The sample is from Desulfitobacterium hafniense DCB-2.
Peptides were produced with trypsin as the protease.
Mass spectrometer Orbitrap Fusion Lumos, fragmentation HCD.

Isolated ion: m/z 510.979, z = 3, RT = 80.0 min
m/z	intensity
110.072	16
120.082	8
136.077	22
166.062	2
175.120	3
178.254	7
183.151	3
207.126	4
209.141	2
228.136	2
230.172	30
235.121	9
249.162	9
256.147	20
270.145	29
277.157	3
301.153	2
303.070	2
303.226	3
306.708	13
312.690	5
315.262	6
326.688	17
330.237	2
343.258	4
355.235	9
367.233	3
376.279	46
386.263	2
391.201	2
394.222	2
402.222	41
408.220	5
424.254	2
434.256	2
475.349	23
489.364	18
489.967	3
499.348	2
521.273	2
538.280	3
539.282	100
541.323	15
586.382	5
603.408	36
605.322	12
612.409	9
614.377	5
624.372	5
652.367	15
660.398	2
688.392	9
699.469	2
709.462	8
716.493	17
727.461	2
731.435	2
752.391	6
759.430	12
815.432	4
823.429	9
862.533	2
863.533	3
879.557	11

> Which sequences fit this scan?
(tmt)-GDHIYINLK(tmt) (confidence 99%)

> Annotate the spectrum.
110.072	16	immonium H
120.082	8	n/a
136.077	22	immonium Y
166.062	2	n/a
175.120	3	n/a
178.254	7	n/a
183.151	3	n/a
207.126	4	n/a
209.141	2	n/a
228.136	2	IN internal
230.172	30	intact tag
235.121	9	n/a
249.162	9	IY-28 internal
256.147	20	n/a
270.145	29	b3^2
277.157	3	IY internal
301.153	2	n/a
303.070	2	n/a
303.226	3	n/a
306.708	13	n/a
312.690	5	n/a
315.262	6	n/a
326.688	17	b4^2
330.237	2	n/a
343.258	4	n/a
355.235	9	n/a
367.233	3	n/a
376.279	46	y1
386.263	2	n/a
391.201	2	YIN internal
394.222	2	n/a
402.222	41	b2
408.220	5	b5^2
424.254	2	n/a
434.256	2	n/a
475.349	23	n/a
489.364	18	y2
489.967	3	n/a
499.348	2	n/a
521.273	2	b3-18
538.280	3	n/a
539.282	100	b3
541.323	15	n/a
586.382	5	y3-17
603.408	36	y3
605.322	12	n/a
612.409	9	n/a
614.377	5	n/a
624.372	5	a4
652.367	15	b4
660.398	2	n/a
688.392	9	n/a
699.469	2	y4-17
709.462	8	n/a
716.493	17	y4
727.461	2	n/a
731.435	2	n/a
752.391	6	n/a
759.430	12	n/a
815.432	4	b5
823.429	9	n/a
862.533	2	y5-17
863.533	3	n/a
879.557	11	y5
Probably co-isolated: (tmt)-IM(ox)DFAPHVK(tmt) (3+, m/z 511.30): 475.349 -> y2, 605.322 -> b3, 612.409 -> y3, 709.462 -> y4, 752.391 -> b4, 823.429 -> b5